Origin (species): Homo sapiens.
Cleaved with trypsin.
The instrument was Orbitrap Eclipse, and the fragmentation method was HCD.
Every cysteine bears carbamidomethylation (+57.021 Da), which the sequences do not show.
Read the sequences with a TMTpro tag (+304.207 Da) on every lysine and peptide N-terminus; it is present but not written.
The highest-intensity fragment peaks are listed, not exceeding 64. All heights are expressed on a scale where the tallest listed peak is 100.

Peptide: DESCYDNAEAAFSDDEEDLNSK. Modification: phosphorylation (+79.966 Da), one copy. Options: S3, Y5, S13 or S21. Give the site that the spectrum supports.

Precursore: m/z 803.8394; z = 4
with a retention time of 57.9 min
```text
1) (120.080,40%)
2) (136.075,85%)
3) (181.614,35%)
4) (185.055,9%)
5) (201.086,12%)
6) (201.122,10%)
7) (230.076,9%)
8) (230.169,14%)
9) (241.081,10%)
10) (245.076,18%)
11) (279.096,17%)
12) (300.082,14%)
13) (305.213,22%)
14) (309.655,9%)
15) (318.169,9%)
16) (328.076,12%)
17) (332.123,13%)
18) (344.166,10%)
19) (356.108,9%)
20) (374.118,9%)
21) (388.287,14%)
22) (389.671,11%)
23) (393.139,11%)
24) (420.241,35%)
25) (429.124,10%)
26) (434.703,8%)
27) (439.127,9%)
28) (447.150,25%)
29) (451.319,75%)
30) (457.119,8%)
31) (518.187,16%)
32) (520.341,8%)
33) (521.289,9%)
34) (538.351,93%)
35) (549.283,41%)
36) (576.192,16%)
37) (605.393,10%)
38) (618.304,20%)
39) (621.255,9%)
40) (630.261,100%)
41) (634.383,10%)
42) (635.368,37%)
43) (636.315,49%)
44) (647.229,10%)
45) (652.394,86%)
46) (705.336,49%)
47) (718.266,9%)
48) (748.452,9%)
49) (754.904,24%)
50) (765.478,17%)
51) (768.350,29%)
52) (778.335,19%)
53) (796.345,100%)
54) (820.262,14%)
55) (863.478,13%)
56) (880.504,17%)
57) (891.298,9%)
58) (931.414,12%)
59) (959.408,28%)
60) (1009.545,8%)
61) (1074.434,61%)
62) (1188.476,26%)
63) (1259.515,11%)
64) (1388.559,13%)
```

The modification is placed on S13, which gives DESCYDNAEAAFS[Phospho]DDEEDLNSK. Ion(s) b5 at 959.408, b6 at 1074.434 and b7 at 1188.476: match for S13, no match for Y5. ion(s): y2 at 538.351, y3 at 652.394 and y4 at 765.478 | fits: S13 | does not fit: S21. It is S13, and not S3, that fits b3 at 636.315, b4 at 796.345 and b6 at 1074.434.

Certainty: 0.99
Explained peaks: 120.080 (imm(F)) | 136.075 (imm(Y)) | 201.086 (internal AE) | 230.076 (internal DN) | 245.076 (internal DE) | 279.096 (internal YD) | 305.213 (intact tag) | 356.108 (internal DEE-18) | 374.118 (internal DEE) | 393.139 (internal YDN) | 420.241 (b1) | 439.127 (internal CYD) | 451.319 (y1) | 520.341 (y2-18) | 521.289 (a2) | 538.351 (y2) | 549.283 (b2) | 618.304 (b3-18) | 634.383 (y3-18) | 635.368 (y3-17) | 636.315 (b3) | 652.394 (y3) | 748.452 (y4-17) | 765.478 (y4) | 768.350 (a4) | 778.335 (b4-18) | 796.345 (b4) | 863.478 (y5-17) | 880.504 (y5) | 931.414 (a5) | 959.408 (b5) | 1009.545 (y6) | 1074.434 (b6) | 1188.476 (b7) | 1259.515 (b8) | 1388.559 (b9)